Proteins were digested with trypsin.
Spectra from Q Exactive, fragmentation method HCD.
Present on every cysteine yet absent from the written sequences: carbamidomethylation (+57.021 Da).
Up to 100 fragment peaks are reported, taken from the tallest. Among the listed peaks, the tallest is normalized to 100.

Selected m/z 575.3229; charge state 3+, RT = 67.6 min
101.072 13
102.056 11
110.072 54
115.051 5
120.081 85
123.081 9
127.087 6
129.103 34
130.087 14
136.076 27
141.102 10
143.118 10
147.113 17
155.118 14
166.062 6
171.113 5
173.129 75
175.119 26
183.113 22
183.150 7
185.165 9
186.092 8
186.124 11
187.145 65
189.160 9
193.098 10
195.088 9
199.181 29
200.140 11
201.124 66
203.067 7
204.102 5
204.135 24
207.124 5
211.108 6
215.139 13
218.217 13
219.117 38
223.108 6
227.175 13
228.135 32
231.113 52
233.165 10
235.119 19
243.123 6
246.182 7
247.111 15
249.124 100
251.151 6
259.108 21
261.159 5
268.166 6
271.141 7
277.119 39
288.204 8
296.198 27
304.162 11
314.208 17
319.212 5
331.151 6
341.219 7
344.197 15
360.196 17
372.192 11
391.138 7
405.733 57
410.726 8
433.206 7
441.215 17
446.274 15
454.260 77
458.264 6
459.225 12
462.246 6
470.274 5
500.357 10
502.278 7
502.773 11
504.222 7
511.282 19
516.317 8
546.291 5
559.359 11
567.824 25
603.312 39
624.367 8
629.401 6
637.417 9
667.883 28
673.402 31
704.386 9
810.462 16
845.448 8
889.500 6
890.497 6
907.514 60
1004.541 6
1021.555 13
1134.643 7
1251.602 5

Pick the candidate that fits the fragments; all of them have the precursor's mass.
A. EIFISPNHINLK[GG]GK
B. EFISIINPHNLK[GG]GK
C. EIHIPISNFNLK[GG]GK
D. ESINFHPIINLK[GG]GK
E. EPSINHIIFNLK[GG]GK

Final answer: B, EFISIINPHNLK[GG]GK.

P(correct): 99%
Interpreted peaks: 102.056 a1, 110.072 immonium H, 120.081 immonium F, 129.103 y1-H2O, 130.087 y1-NH3, 147.113 y1, 173.129 int(IS-CO), 183.113 int(IS-H2O), 186.124 y2-H2O, 199.181 int(II-CO), 200.140 int(IN-CO), 201.124 int(IS), 204.135 y2, 207.124 int(PH-CO), 227.175 int(II), 228.135 int(IN), 233.165 int(FI-CO), 235.119 int(PH), 249.124 a2, 259.108 b2-H2O, 261.159 int(FI), 277.119 b2, 296.198 int(ISI-H2O), 314.208 int(ISI), 341.219 int(IIN), 372.192 b3-H2O, 405.733 y6++, 446.274 y3, 454.260 y7++, 459.225 b4-H2O, 462.246 int(INPH), 470.274 int(NLK[GG]), 502.773 y8-NH3++, 511.282 y8++, 559.359 y4, 567.824 y9++, 624.367 y10++, 667.883 y11++, 673.402 y5, 704.386 int(PHNLK[GG]), 810.462 y6, 907.514 y7, 1021.555 y8, 1134.643 y9